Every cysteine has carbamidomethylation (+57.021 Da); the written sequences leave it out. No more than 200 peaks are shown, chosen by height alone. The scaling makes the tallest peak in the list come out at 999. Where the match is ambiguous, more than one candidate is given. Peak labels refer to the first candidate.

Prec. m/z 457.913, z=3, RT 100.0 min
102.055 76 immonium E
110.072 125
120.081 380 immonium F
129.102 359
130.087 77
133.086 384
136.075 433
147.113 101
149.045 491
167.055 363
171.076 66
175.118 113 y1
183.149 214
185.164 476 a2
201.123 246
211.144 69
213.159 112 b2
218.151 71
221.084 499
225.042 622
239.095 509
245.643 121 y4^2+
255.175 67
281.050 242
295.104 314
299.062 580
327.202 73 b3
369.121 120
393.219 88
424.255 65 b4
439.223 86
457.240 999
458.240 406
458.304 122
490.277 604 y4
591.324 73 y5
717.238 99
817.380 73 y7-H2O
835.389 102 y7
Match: VINPIEDTPAFR (near certain)
Cleavages seen: 7 of 11
Observed mass: 1370.717 Da

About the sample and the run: Proteins were proteolysed with trypsin. Fragment spectra were generated by HCD and measured on Q Exactive HF.